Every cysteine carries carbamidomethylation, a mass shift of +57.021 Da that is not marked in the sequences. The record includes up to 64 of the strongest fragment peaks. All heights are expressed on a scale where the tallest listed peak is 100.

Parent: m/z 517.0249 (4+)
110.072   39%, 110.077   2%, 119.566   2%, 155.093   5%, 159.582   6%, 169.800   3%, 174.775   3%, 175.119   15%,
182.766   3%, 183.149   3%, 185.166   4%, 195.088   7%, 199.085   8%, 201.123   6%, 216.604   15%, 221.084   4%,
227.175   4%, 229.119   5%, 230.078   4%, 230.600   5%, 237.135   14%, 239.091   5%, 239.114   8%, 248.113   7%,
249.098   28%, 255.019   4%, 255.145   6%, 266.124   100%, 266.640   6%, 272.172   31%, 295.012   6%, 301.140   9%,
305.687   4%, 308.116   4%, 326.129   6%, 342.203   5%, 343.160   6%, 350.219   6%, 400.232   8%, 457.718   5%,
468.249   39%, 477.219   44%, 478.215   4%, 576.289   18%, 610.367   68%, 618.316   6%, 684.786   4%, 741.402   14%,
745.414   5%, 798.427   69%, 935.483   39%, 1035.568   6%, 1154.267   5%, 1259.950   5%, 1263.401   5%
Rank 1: HQPNVNDLLVHGMPLQPR
Probability: 99%
PTMs: none
Chemical formula: C90H145N29O25S
Theoretical neutral mass: 2064.0687 Da
Bond coverage: 10 of 17
Protein: Primary cilium assembly protein FAM149B1 (FAM149B1, Q96BN6)
Location: 350-367
Species: Homo sapiens
Neutral mass: 2064.070 Da
Residues the ladder does not order: H1-Q2, P3-N4, N6-V10, P14-L15
Identified fragments: 175.119 [y1], 272.172 [y2], 400.232 [y3], 610.367 [y5], 305.687 [y5^2], 741.402 [y6], 798.427 [y7], 935.483 [y8], 468.249 [y8^2], 266.124 [b2], 477.219 [b4], 239.114 [b4^2], 576.289 [b5], 255.145 [y2-17], 248.113 [b2-18], 249.098 [b2-17], 230.600 [b4-17^2], 195.088 [int(HG)], 201.123 [int(DL-28)], 227.175 [int(LL)], 229.119 [int(DL)], 230.078 [int(ND)], 237.135 [int(VH)], 326.129 [int(HGM)], 342.203 [int(DLL)], 343.160 [int(NDL)], 350.219 [int(LVH)], 110.072 [imm(H)]

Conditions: Taxonomy: Homo sapiens. The proteins underwent trypsin digestion. Acquired with HCD fragmentation.